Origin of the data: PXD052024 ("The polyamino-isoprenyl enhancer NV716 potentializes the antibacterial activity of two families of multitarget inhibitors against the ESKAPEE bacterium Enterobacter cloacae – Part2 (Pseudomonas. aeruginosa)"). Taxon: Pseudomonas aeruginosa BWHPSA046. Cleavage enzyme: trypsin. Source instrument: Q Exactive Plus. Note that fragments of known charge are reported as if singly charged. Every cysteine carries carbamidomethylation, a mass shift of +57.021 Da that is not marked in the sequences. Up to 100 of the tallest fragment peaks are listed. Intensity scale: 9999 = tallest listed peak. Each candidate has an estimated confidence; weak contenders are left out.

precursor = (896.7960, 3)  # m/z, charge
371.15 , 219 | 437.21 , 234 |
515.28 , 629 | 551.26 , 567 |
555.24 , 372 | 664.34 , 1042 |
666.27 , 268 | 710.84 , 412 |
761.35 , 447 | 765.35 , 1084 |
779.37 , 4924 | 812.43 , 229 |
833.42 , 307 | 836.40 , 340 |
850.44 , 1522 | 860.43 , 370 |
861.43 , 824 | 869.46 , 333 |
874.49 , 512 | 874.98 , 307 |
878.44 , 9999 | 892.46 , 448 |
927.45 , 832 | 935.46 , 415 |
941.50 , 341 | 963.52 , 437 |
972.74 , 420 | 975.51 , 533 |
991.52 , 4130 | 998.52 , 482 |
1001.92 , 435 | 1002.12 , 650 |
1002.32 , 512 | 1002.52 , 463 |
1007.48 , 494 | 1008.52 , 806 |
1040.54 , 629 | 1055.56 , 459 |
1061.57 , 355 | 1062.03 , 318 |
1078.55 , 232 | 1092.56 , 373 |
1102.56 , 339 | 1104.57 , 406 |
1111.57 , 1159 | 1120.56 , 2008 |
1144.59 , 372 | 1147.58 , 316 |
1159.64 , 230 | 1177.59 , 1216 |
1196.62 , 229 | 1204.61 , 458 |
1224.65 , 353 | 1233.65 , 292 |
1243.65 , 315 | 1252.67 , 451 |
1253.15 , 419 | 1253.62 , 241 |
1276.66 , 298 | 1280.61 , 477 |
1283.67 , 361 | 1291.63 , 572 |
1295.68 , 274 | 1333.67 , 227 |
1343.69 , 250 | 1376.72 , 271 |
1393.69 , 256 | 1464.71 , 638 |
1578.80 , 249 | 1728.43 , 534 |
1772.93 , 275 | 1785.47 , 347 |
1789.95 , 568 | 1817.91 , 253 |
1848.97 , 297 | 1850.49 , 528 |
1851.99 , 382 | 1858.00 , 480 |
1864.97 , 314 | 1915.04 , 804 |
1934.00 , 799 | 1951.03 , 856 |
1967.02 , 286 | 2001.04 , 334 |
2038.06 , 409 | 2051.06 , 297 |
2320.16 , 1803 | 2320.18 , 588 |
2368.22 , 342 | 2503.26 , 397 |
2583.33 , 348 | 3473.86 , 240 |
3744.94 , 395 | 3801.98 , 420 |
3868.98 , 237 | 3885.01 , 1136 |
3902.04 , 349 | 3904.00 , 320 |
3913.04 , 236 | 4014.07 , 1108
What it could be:
1. IAPSPTGDPHVGTAYIALFNLCFAR - likely
Measured neutral mass: 2687.366 Da
Interpreted peaks: 836.40 b9, 927.45 y7, 975.51 y17^2+, 1040.54 y8, 1111.57 y9, 1224.65 y10, 1464.71 b15, 2320.16 y21